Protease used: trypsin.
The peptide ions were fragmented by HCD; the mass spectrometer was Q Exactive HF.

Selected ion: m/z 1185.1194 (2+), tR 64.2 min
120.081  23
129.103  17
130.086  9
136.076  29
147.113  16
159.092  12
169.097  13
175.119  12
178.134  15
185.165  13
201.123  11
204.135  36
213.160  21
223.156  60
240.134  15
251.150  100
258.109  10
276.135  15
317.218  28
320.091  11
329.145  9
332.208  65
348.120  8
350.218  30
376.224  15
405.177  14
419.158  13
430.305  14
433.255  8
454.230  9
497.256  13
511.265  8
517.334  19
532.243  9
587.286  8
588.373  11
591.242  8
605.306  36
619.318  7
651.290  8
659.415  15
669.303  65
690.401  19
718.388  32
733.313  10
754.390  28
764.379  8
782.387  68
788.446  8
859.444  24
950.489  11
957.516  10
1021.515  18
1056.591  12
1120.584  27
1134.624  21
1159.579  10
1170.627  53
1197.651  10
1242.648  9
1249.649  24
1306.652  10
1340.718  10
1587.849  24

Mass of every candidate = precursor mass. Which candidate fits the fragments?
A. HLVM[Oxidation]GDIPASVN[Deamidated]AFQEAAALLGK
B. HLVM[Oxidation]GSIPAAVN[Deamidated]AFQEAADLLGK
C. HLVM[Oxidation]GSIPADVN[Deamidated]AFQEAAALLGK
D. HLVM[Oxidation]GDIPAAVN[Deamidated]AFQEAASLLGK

D, i.e. HLVM[Oxidation]GDIPAAVN[Deamidated]AFQEAASLLGK.

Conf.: confident, 99%
Explained peaks:
251.150 b2
782.387 b7
332.208 b3-H2O
669.303 b6
223.156 a2
204.135 y2
605.306 b6-CH4SO
718.388 b7-CH4SO
350.218 b3
317.218 y3
754.390 a7
1120.584 b11
1249.649 y12
1587.849 y16
120.081 Imm-F
1134.624 y11
213.160 internal-LV
517.334 y5
1021.515 b10
129.103 y1-H2O
147.113 y1
240.134 internal-PAA
659.415 y7
276.135 internal-FQ
430.305 y4
405.177 internal-FQE
419.158 internal-VM[Oxidation]GD
169.097 internal-PA
497.256 b4
185.165 internal-LV-CO
1056.591 b11-CH4SO
950.489 b9
588.373 y6
201.123 internal-SL
320.091 internal-M[Oxidation]GD
1306.652 b13
957.516 b10-CH4SO
258.109 internal-QE
130.086 y1-NH3
454.230 internal-PAAVN[Deamidated]
329.145 internal-QEA
1242.648 b13-CH4SO
433.255 b4-CH4SO
651.290 b6-H2O
764.379 b7-H2O
788.446 y8